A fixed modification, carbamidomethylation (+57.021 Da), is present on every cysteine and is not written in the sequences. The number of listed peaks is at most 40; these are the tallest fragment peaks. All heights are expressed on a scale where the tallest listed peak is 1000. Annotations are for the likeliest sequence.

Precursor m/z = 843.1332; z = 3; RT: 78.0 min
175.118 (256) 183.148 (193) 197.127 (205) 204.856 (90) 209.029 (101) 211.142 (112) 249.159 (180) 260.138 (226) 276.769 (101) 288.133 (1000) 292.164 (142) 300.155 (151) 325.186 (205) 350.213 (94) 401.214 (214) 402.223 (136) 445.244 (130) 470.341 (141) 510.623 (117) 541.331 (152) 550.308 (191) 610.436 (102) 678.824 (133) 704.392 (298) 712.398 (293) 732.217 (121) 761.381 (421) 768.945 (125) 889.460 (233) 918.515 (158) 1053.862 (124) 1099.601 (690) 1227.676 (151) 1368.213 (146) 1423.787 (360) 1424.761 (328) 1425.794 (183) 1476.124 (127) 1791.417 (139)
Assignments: 175.12 y1+ | 761.38 y7+ | 889.46 y8+ | 445.24 y8++ | 1099.60 y10+ | 550.31 y10++ | 1227.68 y11+ | 1423.79 y13+ | 712.40 y13++ | 768.95 y14++ | 918.52 y17++ | 288.13 b2+ | 401.21 b3+ | 260.14 a2+ | 183.15 internal-LP-CO | 197.13 internal-PV | 211.14 internal-LP | 292.16 internal-YK | 300.16 internal-GEL | 325.19 internal-PVQ
Best candidate: TWIYKGELLPVQPLKAESALDR
Match probability: 90%
Lower-ranked matches: none found
Formula: C117H187N29O33; Monoisotopic mass: 2526.3846 Da; Backbone bonds with an ion: 10 of 21; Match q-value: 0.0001; Protein match: Small ribosomal subunit protein uS3 (rpsC, A0A0K2G9M2); Protein's organism: Nitrospira moscoviensis; Neutral mass: 2526.378 Da; Residues the ladder does not order: T1-W2, Y4-K5, G6-L8, P10-V11, P13-L14, A16-D21

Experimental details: Species of origin: Nitrospira moscoviensis. Sample conditions: run type: fraction series; strain: M-1; genome: NZ_CP011801.1; material: cells; medium: NOB mineral salts medium with nitrite; setting: membrane bioreactor, steady state; extract: soluble protein fraction, high pH reversed-phase fractionated; fraction: high pH fraction 7. The enzyme used for digestion was trypsin. MS used: Q Exactive.